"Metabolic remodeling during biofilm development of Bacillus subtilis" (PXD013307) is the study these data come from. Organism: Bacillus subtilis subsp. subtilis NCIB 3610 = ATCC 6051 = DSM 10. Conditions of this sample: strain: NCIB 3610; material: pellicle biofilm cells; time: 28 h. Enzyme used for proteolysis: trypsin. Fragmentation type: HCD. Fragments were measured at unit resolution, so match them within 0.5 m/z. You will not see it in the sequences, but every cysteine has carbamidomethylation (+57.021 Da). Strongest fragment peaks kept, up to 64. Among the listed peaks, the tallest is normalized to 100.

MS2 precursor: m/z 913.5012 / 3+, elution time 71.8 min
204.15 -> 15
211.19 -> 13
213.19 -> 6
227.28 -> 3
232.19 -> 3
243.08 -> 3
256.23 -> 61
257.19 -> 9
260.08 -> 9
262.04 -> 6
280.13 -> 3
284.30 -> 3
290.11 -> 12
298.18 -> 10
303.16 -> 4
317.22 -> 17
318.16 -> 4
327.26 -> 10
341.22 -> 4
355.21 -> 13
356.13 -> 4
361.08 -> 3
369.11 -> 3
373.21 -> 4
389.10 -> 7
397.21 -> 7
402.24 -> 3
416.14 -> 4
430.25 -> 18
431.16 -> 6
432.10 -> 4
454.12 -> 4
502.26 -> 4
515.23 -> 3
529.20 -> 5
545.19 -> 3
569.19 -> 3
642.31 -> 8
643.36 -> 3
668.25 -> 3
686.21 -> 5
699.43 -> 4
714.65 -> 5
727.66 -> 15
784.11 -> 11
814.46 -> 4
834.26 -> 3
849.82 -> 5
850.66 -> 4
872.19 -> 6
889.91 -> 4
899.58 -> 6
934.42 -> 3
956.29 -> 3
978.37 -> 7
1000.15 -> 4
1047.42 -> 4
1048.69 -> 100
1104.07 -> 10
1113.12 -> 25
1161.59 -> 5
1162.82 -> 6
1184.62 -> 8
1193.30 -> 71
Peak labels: {"y2 +GK": 204.15, "y3 +L": 317.22, "y4 +L": 430.25, "y6 +LV": 642.31, "y8 +GD": 814.46, "y10 +SF": 1048.69, "y11 +L": 1161.59, "y13++ +HE": 714.65, "y17++": 899.58, "y18++ +L": 956.29, "b3 +AAI": 256.23, "b4 +V": 355.21, "b5 +C": 515.23, "a4": 327.26, "y21-NH3++ or y21-H2O++": 1104.07, "b4 isotope": 356.13, "y4 isotope": 431.16, "y6 isotope": 643.36}
Sequences that fit: {"AAIVCEPSLVSLAHELSFGDLVLLGK": "99%"}
Molecular formula: C124H204N30O37S
Calculated mass: 2737.4724 Da
Source protein: Ribonuclease 3 (rnc, P51833)
Residues: 94-119
Species: Bacillus subtilis
Measured neutral mass: 2737.482 Da
Residues the ladder does not order: A1-I3, E6-S8, V10-A13, H14-E15, S17-F18, G19-D20, L21-V22, G25-K26